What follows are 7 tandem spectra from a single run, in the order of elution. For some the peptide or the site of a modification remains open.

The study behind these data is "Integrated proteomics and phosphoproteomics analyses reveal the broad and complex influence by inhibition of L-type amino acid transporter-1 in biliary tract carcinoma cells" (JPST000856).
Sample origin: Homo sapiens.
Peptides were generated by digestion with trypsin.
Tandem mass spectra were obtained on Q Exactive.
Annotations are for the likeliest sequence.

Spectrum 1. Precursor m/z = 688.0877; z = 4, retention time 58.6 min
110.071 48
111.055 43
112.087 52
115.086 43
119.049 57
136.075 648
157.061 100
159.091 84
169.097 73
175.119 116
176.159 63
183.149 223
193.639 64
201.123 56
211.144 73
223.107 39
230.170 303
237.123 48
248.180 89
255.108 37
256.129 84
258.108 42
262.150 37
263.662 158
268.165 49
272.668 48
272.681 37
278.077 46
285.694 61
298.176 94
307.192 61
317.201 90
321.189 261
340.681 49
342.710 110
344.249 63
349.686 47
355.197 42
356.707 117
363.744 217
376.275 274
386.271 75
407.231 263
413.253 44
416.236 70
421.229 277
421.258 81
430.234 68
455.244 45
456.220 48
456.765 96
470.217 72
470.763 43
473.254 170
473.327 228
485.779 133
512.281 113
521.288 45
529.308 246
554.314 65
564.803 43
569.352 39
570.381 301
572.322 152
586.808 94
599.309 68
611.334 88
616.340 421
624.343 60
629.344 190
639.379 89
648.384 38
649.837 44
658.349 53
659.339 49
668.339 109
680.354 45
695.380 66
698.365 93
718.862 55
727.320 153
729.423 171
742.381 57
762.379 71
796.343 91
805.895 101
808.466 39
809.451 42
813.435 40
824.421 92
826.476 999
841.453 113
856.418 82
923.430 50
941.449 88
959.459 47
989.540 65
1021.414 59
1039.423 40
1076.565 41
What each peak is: 376.28 = y1+, 473.33 = y2+, 570.38 = y3+, 285.69 = y3++, 363.74 = y4++, 421.26 = y5++, 485.78 = y6++, 586.81 = y8++, 668.34 = y9++, 718.86 = y10++, 762.38 = y11++, 805.90 = y12++, 856.42 = y13++, 386.27 = b1+, 193.64 = b1++, 470.22 = b5++, 727.32 = b16+++, 659.34 = y9-H2O++, 321.19 = b3-H3PO4++, 356.71 = b4-H3PO4++, 841.45 = b5-H3PO4+, 421.23 = b5-H3PO4++, 470.76 = b6-H3PO4++, 521.29 = b7-H3PO4++, 564.80 = b8-H3PO4++, 112.09 = imm(R-NH3), 136.08 = imm(Y), 159.09 = imm(W), 230.17 = cleaved tag
Rank 1: [TMT6plex]-RWS[Phospho]AEVTSSTYSDEDRPPK[TMT6plex] (confidence 99%)

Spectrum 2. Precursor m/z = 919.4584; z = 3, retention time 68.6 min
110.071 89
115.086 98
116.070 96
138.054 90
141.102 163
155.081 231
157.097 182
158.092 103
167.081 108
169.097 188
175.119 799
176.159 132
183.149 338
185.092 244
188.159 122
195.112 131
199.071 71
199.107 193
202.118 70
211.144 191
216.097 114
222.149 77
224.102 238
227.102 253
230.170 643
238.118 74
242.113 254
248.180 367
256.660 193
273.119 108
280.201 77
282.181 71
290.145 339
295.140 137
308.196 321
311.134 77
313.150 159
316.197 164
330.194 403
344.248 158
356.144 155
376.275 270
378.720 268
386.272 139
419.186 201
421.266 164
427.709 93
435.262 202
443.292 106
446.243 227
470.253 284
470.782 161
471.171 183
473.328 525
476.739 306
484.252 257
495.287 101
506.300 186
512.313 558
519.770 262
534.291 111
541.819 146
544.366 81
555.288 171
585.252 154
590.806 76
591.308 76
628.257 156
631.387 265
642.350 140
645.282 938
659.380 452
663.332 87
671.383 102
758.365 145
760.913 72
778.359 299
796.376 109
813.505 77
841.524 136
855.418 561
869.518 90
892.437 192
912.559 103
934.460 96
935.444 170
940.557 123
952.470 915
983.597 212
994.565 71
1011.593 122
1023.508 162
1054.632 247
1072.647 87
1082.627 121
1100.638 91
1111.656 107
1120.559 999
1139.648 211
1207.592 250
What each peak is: 175.12 = y1+, 290.15 = y2+, 419.19 = y3+, 645.28 = y5+, 758.37 = y6+, 855.42 = y7+, 952.47 = y8+, 476.74 = y8++, 1023.51 = y9+, 1120.56 = y10+, 1207.59 = y11+, 386.27 = b1+, 443.29 = b2+, 222.15 = b2++, 427.71 = b5++, 484.25 = b6++, 519.77 = b7++, 555.29 = b8++, 590.81 = b9++, 158.09 = y1-NH3+, 273.12 = y2-NH3+, 628.26 = y5-NH3+, 934.46 = y8-H2O+, 935.44 = y8-NH3+, 512.31 = b3-H3PO4+, 256.66 = b3-H3PO4++, 659.38 = b4-H3PO4+, 330.19 = b4-H3PO4++, 378.72 = b5-H3PO4++, 869.52 = b6-H3PO4+, 435.26 = b6-H3PO4++, 940.56 = b7-H3PO4+, 470.78 = b7-H3PO4++, 1011.59 = b8-H3PO4+, 506.30 = b8-H3PO4++, 1082.63 = b9-H3PO4+, 541.82 = b9-H3PO4++, 1139.65 = b10-H3PO4+, 141.10 = PA-CO internal, 155.08 = GP internal, 157.10 = PS-CO internal, 167.08 = PS-H2O internal, 169.10 = PA internal, 183.15 = PL-CO internal, 185.09 = PS internal, 195.11 = PP internal, 199.11 = PE-CO internal, 211.14 = PL internal, 216.10 = SQ internal, 224.10 = GPS-H2O internal, 227.10 = PE internal, 242.11 = GPS internal, 282.18 = PLA internal, 295.14 = PSQ-H2O internal, 308.20 = PPL internal, 313.15 = PSQ internal, 356.14 = PEE internal, 471.17 = PEED internal, 534.29 = PPLPE internal, 663.33 = PPLPEE internal, 230.17 = cleaved tag, 591.31 = b9++ 13C
Rank 1: [TMT6plex]-RGS[Phospho]FPLAAAGPSQSPAPPLPEEDR (confidence 99%)

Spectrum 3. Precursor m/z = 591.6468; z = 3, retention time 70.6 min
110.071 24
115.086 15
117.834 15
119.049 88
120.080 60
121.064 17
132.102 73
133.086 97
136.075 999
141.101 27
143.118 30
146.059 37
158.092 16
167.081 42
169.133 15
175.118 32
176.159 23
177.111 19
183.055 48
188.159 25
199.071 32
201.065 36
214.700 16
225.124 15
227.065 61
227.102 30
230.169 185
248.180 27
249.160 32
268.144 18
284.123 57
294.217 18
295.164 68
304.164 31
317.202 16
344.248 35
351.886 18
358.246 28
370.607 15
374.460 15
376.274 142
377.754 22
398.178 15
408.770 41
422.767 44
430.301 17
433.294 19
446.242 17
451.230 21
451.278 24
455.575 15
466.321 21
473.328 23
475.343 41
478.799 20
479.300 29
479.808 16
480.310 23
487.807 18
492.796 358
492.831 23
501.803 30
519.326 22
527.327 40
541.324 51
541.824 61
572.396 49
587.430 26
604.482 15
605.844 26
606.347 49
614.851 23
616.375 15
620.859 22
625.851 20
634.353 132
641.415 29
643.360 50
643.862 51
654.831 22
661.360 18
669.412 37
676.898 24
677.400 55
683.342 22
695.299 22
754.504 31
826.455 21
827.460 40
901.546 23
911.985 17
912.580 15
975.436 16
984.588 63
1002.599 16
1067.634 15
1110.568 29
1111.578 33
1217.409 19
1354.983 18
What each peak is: 132.10 = y1+, 295.16 = y2+, 587.43 = b1+, 294.22 = b1++, 358.25 = b2++, 422.77 = b3++, 901.55 = b4+, 451.28 = b4++, 654.83 = b7++, 683.34 = b8++, 984.59 = b5-H3PO4+, 492.80 = b5-H3PO4++, 541.32 = b6-H3PO4++, 605.84 = b7-H3PO4++, 634.35 = b8-H3PO4++, 227.10 = PE internal, 284.12 = PEG internal, 136.08 = imm(Y), 230.17 = cleaved tag, 541.82 = b6-H3PO4++ 13C
Rank 1: [TMT6plex]-K[TMT6plex]QEGT[Phospho]PEGLYL (confidence 99%)

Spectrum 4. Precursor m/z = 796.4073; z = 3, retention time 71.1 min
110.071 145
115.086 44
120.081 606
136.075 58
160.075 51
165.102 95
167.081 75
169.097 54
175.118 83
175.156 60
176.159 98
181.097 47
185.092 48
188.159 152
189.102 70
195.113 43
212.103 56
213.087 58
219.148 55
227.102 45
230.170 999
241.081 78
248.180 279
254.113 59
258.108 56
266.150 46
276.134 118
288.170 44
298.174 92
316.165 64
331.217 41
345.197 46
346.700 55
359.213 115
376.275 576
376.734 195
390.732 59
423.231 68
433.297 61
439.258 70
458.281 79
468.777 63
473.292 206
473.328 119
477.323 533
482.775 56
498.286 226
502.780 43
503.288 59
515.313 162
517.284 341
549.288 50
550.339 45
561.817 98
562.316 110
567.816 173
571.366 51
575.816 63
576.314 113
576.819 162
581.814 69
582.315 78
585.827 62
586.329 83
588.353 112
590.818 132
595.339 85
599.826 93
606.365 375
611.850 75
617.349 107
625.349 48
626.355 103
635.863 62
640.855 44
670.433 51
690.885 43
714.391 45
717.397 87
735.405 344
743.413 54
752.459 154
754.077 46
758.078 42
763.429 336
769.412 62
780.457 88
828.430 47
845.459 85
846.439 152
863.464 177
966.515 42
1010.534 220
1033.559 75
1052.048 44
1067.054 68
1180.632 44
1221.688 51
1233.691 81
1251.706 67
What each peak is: 376.28 = y1+, 477.32 = y2+, 606.37 = y3+, 735.41 = y4+, 863.46 = y5+, 1010.53 = y6+, 359.21 = b1+, 515.31 = b2+, 780.46 = b5+, 390.73 = b5++, 439.26 = b6++, 482.78 = b7++, 588.35 = y3-H2O+, 717.40 = y4-H2O+, 845.46 = y5-H2O+, 846.44 = y5-NH3+, 423.23 = y5-H2O++, 498.29 = b2-NH3+, 595.34 = b3-NH3+, 298.17 = b3-NH3++, 346.70 = b4-NH3++, 763.43 = b5-NH3+, 1033.56 = b8-H3PO4+, 517.28 = b8-H3PO4++, 1180.63 = b9-H3PO4+, 590.82 = b9-H3PO4++, 331.22 = a1+, 752.46 = a5+, 167.08 = PS-H2O internal, 169.10 = PA internal, 185.09 = PS internal, 195.11 = PP internal, 258.11 = QE internal, 266.15 = PPA internal, 276.13 = FQ internal, 120.08 = imm(F), 230.17 = cleaved tag
Rank 1: [TMT6plex]-ERPPAPSS[Phospho]FVFQEETK[TMT6plex] (confidence 90%); else [TMT6plex]-ERPPAPS[Phospho]SFVFQEETK[TMT6plex] (confidence 10%)

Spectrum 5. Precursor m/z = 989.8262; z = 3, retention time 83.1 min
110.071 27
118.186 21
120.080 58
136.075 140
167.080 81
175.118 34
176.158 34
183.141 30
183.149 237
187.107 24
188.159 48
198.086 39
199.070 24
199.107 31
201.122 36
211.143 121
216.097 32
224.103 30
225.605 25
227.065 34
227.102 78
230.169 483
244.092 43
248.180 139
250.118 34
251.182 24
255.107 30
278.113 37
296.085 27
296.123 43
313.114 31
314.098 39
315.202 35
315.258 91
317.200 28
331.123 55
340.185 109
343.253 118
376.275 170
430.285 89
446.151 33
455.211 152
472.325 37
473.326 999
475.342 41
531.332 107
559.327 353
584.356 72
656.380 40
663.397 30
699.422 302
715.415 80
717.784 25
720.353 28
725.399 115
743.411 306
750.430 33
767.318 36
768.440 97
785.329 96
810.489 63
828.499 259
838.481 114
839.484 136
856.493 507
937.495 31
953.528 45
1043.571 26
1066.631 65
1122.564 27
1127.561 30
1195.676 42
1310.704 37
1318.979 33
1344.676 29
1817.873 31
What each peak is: 376.28 = y1+, 473.33 = y2+, 699.42 = y4+, 343.25 = b1+, 430.29 = b2+, 559.33 = b3+, 656.38 = b4+, 743.41 = b5+, 856.49 = b6+, 1066.63 = b8+, 1195.68 = b9+, 1310.70 = b10+, 584.36 = y3-H2O+, 768.44 = y5-H3PO4+, 839.48 = y6-H3PO4+, 953.53 = y7-H3PO4+, 725.40 = b5-H2O+, 838.48 = b6-H2O+, 315.26 = a1+, 531.33 = a3+, 715.42 = a5+, 828.50 = a6+, 183.15 = LP-CO internal, 198.09 = SQ-H2O internal, 199.11 = EP-CO internal, 201.12 = SL internal, 211.14 = LP internal, 216.10 = SQ internal, 227.10 = EP internal, 244.09 = QD internal, 250.12 = YN-CO internal, 278.11 = YN internal, 313.11 = DSQ-H2O internal, 331.12 = DSQ internal, 340.19 = PIE internal, 446.15 = DSQD internal, 455.21 = PIED internal, 136.08 = imm(Y), 230.17 = cleaved tag
Rank 1: [TMT6plex]-LSEPSLPIEDSQDLYNAS[Phospho]PEPK[TMT6plex] (confidence 99%)

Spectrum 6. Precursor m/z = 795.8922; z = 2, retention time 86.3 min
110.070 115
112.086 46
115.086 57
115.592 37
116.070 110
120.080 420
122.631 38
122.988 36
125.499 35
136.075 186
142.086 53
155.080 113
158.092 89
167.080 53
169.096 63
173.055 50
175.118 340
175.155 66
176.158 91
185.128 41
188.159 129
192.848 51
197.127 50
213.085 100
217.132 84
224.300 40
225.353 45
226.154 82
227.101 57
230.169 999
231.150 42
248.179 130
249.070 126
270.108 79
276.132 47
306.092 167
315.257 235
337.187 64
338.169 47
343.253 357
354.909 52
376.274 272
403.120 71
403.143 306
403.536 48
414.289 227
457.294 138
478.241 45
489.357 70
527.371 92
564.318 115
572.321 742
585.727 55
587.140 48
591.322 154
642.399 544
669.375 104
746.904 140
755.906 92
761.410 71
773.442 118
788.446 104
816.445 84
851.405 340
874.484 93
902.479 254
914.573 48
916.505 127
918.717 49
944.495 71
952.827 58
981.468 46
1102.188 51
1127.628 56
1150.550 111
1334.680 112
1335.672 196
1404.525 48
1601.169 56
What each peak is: 175.12 = y1+, 343.25 = b1+, 414.29 = b2+, 527.37 = b3+, 642.40 = b4+, 773.44 = b5+, 902.48 = b6+, 158.09 = y1-NH3+, 478.24 = y4-H3PO4+, 591.32 = y5-H3PO4+, 851.41 = y7-H3PO4+, 1150.55 = y10-H3PO4+, 315.26 = a1+, 874.48 = a6+, 746.90 = p-H3PO4++, 112.09 = imm(R-NH3), 136.08 = imm(Y), 230.17 = cleaved tag
Rank 1: [TMT6plex]-LALDMEIS[Phospho]AYR (confidence 99%)

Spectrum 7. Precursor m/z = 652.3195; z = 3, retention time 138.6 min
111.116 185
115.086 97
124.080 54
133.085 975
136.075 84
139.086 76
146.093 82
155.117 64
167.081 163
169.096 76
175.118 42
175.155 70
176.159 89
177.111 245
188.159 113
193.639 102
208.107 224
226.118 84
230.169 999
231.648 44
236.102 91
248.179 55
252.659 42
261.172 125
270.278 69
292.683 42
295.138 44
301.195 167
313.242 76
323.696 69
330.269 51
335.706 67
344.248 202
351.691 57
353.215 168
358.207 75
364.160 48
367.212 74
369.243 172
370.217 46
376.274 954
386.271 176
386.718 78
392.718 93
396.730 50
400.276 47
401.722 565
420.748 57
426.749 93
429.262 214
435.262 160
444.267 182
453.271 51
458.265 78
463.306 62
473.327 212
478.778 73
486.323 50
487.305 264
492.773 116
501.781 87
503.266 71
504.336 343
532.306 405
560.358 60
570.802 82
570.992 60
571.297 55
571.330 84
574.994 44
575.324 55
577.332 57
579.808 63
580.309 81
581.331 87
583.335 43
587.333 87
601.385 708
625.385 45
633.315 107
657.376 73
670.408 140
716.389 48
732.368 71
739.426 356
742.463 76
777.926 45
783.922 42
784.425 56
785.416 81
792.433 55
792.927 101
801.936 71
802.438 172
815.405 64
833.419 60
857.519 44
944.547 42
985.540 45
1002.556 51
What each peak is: 376.27 = y1+, 504.34 = y2+, 601.39 = y3+, 301.20 = y3++, 386.27 = b1+, 193.64 = b1++, 323.70 = b3++, 367.21 = b4++, 486.32 = y2-H2O+, 487.31 = y2-NH3+, 292.68 = y3-NH3++, 670.41 = y4-H3PO4+, 335.71 = y4-H3PO4++, 532.31 = b2-NH3+, 716.39 = b4-NH3+, 358.21 = b4-H2O++, 802.44 = b5-H3PO4+, 401.72 = b5-H3PO4++, 458.27 = b6-H3PO4++, 1002.56 = b7-H3PO4+, 501.78 = b7-H3PO4++, 136.08 = imm(Y), 230.17 = cleaved tag
Rank 1: [TMT6plex]-RYPSS[Phospho]ISSS[Phospho]PQK[TMT6plex] (confidence 80%); else [TMT6plex]-RYPS[Phospho]SISSS[Phospho]PQK[TMT6plex] (confidence 10%)